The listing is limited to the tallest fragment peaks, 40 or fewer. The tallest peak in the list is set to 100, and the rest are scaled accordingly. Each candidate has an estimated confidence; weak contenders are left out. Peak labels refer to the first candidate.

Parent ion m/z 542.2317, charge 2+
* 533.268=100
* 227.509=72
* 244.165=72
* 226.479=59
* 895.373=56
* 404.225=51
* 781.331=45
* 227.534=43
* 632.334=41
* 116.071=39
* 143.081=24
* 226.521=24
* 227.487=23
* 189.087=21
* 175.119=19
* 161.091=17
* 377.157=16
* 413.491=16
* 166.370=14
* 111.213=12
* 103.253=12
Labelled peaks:
  175.119 y1
  404.225 y4
  533.268 y5
  632.334 y6
  781.331 y7
  895.373 y8
  189.087 b2
  161.091 a2
Call: STNC(mmts)VEGTAR [very high]
Mods: methylthio (MMTS) blocking on C4; Theoretical neutral mass: 1082.4485 Da; Error: +0.3 ppm; Share of listed intensity explained: 45%; Cleavages seen: 6 of 9

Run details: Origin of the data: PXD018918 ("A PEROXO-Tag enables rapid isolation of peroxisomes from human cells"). Organism(s): Homo sapiens. Sample conditions: strain: HEK293T; material: whole-cell lysate; extract: none (whole-cell digest); pool: Control-PEROXO and HA-PEROXO cells combined, high pH fractionated. For digestion, trypsin was used. The mass spectrometer used for acquisition was Q Exactive HF-X.